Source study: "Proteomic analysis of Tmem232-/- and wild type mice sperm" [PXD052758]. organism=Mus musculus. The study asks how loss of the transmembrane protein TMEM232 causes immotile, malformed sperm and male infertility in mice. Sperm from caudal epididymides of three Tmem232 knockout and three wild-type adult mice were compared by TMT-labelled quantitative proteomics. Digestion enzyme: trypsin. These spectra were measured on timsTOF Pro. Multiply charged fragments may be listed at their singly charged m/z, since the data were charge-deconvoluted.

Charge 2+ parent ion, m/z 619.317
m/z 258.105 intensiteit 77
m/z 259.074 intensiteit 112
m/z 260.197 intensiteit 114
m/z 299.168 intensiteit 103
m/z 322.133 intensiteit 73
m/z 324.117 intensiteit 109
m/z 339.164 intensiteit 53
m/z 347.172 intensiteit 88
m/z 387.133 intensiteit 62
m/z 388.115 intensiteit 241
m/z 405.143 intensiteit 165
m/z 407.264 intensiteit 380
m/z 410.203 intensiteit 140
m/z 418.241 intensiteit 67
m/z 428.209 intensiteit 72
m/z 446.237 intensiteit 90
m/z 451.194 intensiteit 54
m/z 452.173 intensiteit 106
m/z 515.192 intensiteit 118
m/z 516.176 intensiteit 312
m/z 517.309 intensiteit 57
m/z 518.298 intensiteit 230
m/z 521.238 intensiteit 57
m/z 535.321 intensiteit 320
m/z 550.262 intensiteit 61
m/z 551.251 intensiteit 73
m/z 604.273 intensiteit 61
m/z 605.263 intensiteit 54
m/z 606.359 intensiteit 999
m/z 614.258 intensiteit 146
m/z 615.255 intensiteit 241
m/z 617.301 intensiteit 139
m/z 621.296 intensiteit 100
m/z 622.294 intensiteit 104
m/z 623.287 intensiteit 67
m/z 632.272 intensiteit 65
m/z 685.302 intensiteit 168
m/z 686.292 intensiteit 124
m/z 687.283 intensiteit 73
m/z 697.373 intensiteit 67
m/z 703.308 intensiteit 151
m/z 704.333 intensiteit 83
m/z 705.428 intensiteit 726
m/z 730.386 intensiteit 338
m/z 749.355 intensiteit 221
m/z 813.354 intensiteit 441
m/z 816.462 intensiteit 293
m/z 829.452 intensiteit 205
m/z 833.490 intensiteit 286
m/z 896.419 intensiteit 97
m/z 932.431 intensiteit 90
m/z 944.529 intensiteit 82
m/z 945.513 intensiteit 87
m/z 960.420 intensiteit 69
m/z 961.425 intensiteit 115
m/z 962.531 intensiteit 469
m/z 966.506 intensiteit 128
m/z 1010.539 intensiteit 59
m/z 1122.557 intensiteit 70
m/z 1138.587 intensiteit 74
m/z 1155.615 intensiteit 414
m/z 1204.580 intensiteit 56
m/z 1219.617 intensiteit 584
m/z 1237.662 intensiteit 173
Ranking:
1. QM(ox)EQVAQFLK (very strong, 99%)
Modifications: oxidation on M2
Monoisotopic mass: 1236.6173 Da
Protein: Transgelin (Tagln, P37804)
Residues: 90-99
Organism: Mus musculus
Neutral mass: 1236.619 Da
Fragment matches: b2-NH3 at 259.074, y2 at 260.197, int(AQF) at 347.172, b3-H2O at 387.133, b3-NH3 at 388.115, b3 at 405.143, y3 at 407.264, int(VAQF) at 446.237, b4-H2O at 515.192, b4-NH3 at 516.176, y4-H2O at 517.309, y4-NH3 at 518.298, y4 at 535.321, a5 at 604.273, y5 at 606.359, b5-H2O at 614.258, b5 at 632.272, b6-H2O at 685.302, b6 at 703.308, y6 at 705.428, b7-H2O at 813.354, y7-NH3 at 816.462, y7 at 833.490, b8-H2O at 960.420, y8 at 962.531